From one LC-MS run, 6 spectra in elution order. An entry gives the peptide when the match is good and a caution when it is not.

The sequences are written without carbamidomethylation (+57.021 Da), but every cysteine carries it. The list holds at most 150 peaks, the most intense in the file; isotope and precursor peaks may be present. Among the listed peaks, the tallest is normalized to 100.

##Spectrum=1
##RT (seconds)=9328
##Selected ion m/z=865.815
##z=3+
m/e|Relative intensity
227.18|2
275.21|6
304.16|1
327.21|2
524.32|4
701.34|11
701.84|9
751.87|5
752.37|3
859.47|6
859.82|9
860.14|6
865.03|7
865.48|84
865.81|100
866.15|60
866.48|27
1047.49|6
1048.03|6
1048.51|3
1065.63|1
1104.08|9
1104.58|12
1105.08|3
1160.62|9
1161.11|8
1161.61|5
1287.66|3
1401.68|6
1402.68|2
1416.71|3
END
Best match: LGRPVLVGTATIETSEHMSNLLKK as its M+1 isotope [probable]
Chemical formula: C113H196N32O35S | Residues whose order the peaks leave open: L1-R3, P4-T11, T14-L21
Interpreted peaks: 865.81 is precursor+++ 13C | 865.48 is precursor+++ | 866.15 is precursor+++ 13C2 | 866.48 is precursor+++ 13C3 | 1104.58 is b21++ 13C | 859.82 is precursor-H2O+++ 13C | 1160.62 is b22++ | 1104.08 is b21++ | 1161.11 is b22++ 13C | 859.47 is precursor-H2O+++ | 275.21 is y2+ | 1161.61 is b22++ 13C2 | 524.32 is b11-H2O++ | 1105.08 is b21++ 13C2 | 1416.71 is y12+ | 1287.66 is y11+ | 327.21 is b3+ | 227.18 is internal-LL | 1065.63 is b11+

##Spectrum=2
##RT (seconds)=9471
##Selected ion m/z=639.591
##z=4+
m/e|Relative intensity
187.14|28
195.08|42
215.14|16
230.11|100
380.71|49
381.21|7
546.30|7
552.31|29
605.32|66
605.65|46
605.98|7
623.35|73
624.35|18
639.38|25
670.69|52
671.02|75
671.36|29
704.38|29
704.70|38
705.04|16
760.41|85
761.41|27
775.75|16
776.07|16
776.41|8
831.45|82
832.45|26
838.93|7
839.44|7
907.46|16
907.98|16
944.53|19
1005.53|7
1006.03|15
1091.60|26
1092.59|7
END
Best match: TQTLTPVHEVNSGVFLAHATIYR as its M+1 isotope [secure]
Chemical formula: C115H180N32O34 | Residues whose order the peaks leave open: T1-Q2, T3-L4, P6-V7, E9-V14, T20-R23
Interpreted peaks: 230.11 is b2+ | 760.41 is y6+ | 831.45 is y7+ | 671.02 is y18+++ 13C | 623.35 is y5+ | 605.32 is y16+++ | 670.69 is y18+++ | 380.71 is y6++ | 605.65 is y16+++ 13C | 704.70 is y19+++ 13C | 704.38 is y19+++ | 552.31 is y4+ | 671.36 is y18+++ 13C2 | 187.14 is internal-TL-CO | 761.41 is y6+ 13C | 832.45 is y7+ 13C | 1091.60 is y9+ | 944.53 is y8+ | 624.35 is y5+ 13C | 907.46 is y16++ | 215.14 is internal-TL | 776.07 is y21+++ 13C | 775.75 is y21+++ | 705.04 is y19+++ 13C2 | 776.41 is y21+++ 13C2 | 605.98 is y16+++ 13C2 | 546.30 is y9++ | 838.93 is y15++ | 1005.53 is y18++ | 381.21 is y6++ 13C

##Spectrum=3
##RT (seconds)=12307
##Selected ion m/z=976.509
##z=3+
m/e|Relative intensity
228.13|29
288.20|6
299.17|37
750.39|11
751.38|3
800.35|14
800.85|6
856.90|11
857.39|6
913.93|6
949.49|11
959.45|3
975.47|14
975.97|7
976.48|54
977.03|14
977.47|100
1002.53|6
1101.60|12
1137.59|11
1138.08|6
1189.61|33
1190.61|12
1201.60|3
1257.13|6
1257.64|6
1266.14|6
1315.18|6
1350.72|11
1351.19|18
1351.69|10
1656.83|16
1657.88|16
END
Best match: VQAVQQFGGN[Deamidated]IKPEQLPVELFEEQAK [uncertain]
Interpreted peaks: 299.17 is b3+ | 1189.61 is y10+ | 228.13 is b2+ | 1656.83 is y14+ | 1190.61 is y10+ 13C | 1350.72 is y24++ | 1137.59 is y20++ | 1257.64 is y22-NH3++ 13C | 1315.18 is y23++ | 1257.13 is y22-NH3++ | 1201.60 is y21++

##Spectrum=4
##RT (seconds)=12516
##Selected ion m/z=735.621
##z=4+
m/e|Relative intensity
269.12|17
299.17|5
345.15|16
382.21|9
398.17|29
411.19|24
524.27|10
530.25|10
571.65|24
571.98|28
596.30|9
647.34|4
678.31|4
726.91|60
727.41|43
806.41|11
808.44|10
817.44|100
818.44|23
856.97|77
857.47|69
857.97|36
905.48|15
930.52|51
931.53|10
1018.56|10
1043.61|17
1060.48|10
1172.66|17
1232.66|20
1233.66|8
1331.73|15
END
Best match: QASEPGHISTSMPGNIVDVLVKEGDMVK as its M+1 isotope [favoured] or QATDPGHVSTTMPGNIVDVLVKEGDMVK as its M+1 isotope [outside chance]
Interpreted peaks (first sequence): 856.97 is y16++ | 857.47 is y16++ 13C | 857.97 is y16++ 13C2 | 398.17 is b4-H2O+ | 571.98 is y16+++ 13C | 571.65 is y16+++ | 1232.66 is y11+ | 269.12 is b3-H2O+ | 345.15 is b7-H2O++ | 905.48 is y8+ | 1331.73 is y12+ | 806.41 is y7+ | 1018.56 is y9+ | 808.44 is y15++ | 596.30 is internal-PGNIVD | 382.21 is internal-PGNI | 1233.66 is y11+ 13C | 678.31 is y6+

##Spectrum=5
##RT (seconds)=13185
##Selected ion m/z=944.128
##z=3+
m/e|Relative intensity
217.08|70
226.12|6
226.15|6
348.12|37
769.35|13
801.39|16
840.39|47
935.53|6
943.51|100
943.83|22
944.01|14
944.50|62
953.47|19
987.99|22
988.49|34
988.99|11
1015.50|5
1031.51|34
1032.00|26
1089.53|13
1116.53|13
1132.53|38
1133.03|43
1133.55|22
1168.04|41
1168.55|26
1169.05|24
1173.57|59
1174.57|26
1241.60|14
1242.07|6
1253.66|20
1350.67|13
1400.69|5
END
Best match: ADKNLQMPQQAGFNLGYIAYNVMDK as its M+1 isotope [probable]
Chemical formula: C125H193N33O38S2 | Residues whose order the peaks leave open: A1-M7, P8-F13, N14-L15, Y20-K25
Interpreted peaks: 1173.57 is y10+ | 840.39 is y7+ | 1174.57 is y10+ 13C | 953.47 is y8+ | 801.39 is b7+ | 769.35 is y6+ | 1116.53 is y9+ | 1400.69 is y12+

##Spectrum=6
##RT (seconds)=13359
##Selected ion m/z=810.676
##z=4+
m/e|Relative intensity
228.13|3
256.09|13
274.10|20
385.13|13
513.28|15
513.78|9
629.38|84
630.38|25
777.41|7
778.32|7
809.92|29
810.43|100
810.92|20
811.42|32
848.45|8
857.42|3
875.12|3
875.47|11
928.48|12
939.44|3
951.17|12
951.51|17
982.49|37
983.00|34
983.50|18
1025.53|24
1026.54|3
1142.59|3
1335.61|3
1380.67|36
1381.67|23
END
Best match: DGTLNLTGLFKLPASEAKPEEPPSDPFPLR as its M+3 isotope [uncertain] or DGTLN[Deamidated]LTGLFKLPASEAKPEEPPSDPFPLR as its M+2 isotope [outside chance]
Interpreted peaks (first sequence): 629.38 is y5+ | 982.49 is y18++ | 1380.67 is y12+ | 983.00 is y18++ 13C | 809.92 is precursor++++ | 630.38 is y5+ 13C | 1025.53 is y9+ | 1381.67 is y12+ 13C | 274.10 is b3+ | 983.50 is y18++ 13C2 | 513.28 is y9++ | 256.09 is b3-H2O+ | 928.48 is y8+ | 513.78 is y9++ 13C | 228.13 is internal-LN | 1026.54 is y9+ 13C | 875.12 is y24+++

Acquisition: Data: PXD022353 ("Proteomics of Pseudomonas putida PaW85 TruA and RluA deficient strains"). The sample was prepared from Pseudomonas putida KT2440. Sample conditions: strain: PaW85 (KT2440 isogenic); material: whole cells; genotype: truA deletion; medium: M9 glucose + casamino acids; time: mid-log phase. The proteins had been digested by trypsin. Note that the instrument was LTQ Orbitrap XL.